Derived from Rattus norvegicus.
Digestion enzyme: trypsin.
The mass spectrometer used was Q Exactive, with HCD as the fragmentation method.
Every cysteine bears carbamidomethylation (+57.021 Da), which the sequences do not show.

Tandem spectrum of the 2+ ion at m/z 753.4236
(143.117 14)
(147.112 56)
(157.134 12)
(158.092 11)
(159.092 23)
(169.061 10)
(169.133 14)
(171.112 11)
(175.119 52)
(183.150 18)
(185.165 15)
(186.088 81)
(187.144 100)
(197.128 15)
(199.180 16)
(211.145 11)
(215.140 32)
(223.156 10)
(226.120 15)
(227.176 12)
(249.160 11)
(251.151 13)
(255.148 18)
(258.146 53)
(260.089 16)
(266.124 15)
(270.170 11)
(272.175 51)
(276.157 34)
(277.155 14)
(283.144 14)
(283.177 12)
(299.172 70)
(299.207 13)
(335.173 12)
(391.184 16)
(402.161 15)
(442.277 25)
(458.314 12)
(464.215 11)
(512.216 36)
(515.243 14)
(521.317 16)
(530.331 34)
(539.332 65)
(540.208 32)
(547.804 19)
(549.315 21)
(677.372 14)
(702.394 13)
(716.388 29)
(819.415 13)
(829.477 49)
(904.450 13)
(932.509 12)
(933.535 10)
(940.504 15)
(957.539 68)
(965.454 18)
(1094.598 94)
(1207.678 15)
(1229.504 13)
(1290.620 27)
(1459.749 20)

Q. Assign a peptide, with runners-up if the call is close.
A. GQLLHQLADLIER
ID confidence: firm

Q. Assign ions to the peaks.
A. y_1 = 175.119, y_4 = 530.331, y_6 = 716.388, y_7 = 829.477, y_8 = 957.539, y_9 = 1094.598, y_9^2+ = 547.804, y_10 = 1207.678, b_2 = 186.088, b_3 = 299.172, b_5 = 549.315, b_6 = 677.372, y_8-NH3 = 940.504, b_2-NH3 = 169.061, a_2 = 158.092, a_5 = 521.317
Apparently also in the isolation window: SGDAAIVDMVPGKPM[Oxidation]CVESFSDYPPLGR [z=4] - b_3 = 260.089, b_5 = 402.161, y_4 = 442.277, b_6 = 515.243, y_5 = 539.332, y_6 = 702.394, y_8 = 904.450